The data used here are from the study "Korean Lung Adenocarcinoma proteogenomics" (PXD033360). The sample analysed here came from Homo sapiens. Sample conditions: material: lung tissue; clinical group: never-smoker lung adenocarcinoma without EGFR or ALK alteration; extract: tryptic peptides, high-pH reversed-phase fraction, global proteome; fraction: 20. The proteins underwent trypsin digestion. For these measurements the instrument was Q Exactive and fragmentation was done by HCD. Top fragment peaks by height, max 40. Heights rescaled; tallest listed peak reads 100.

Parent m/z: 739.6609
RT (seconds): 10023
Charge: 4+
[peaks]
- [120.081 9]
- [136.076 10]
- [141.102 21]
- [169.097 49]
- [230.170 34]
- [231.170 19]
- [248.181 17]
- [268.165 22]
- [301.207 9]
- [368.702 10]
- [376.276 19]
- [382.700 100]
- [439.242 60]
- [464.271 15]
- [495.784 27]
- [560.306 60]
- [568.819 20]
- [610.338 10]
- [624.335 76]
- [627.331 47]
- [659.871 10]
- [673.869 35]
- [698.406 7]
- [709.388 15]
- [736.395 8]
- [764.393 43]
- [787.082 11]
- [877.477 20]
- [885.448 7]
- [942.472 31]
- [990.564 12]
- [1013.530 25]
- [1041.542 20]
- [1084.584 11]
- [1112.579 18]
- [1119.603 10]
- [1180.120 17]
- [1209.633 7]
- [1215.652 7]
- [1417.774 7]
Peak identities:
136.076	Y immonium
141.102	internal AP-CO
169.097	internal AP
230.170	cleaved tag
231.170	y2
268.165	internal VAP
301.207	b1
382.700	b4²⁺
439.242	b5²⁺
464.271	b2
495.784	b6²⁺
560.306	b7²⁺
624.335	b8²⁺
627.331	b3
673.869	b9²⁺
709.388	b10²⁺
736.395	a4
764.393	b4
787.082	b17³⁺
877.477	b5
885.448	internal PK(tmt)GDEE
990.564	b6
1119.603	b7
1180.120	b17²⁺
1417.774	b10
Likeliest peptide: (tmt)-AYYHLLEQVAPK(tmt)GDEEGVPAVVI, high
Calculated monoisotopic mass: 2954.6159 Da | Backbone bonds with an ion: 12 of 22 | Protein: Plastin-2 (LCP1, P13796) | Location: 298-320 | Precursor neutral mass: 2954.614 Da | Order taken from the database: P11-G17, V18-V21, V22-I23